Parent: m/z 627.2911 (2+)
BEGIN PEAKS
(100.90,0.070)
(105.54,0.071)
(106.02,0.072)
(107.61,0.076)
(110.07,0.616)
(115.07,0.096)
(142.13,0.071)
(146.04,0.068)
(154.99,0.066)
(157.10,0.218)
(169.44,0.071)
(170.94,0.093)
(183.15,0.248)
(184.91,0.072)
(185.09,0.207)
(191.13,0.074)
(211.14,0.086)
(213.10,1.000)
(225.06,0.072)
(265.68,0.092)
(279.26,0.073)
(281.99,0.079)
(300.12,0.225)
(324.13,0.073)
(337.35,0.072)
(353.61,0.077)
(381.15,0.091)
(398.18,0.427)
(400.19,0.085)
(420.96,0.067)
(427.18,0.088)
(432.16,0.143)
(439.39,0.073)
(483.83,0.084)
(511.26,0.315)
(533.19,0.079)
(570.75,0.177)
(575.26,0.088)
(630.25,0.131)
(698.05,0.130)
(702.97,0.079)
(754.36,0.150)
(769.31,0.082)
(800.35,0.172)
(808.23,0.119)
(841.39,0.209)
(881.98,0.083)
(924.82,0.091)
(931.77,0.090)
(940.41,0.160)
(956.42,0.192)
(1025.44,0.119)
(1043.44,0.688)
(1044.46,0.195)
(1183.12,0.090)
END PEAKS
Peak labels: 110.07 = imm H; 157.10 = int PS-28; 183.15 = a2; 185.09 = int PS; 211.14 = b2; 213.10 = y2; 300.12 = int PSD; 324.13 = y3-17; 381.15 = y4-17; 398.18 = y4; 511.26 = y5; 570.75 = y11(2+); 754.36 = y7; 841.39 = y8; 956.42 = y9; 1025.44 = y10-18; 1043.44 = y10
Ranked matches:
1) LPSDSQDLGQHG - 99%
Chemical formula: C51H80N16O21
Calculated mass: 1252.5684 Da
Mass error: -0.6 ppm
Matched intensity: 59%
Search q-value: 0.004
Precursor neutral mass: 1252.568 Da
Residues whose order the peaks leave open: Q6-D7, G9-Q10, H11-G12

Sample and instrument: The sample comes from Homo sapiens. Recorded for this sample: material: peripheral blood mononuclear cells; clinical group: acute myeloid leukemia; extract: HLA-bound peptides (immunoprecipitation). No protease digestion was performed before the peptides were measured. The fragmentation method was HCD.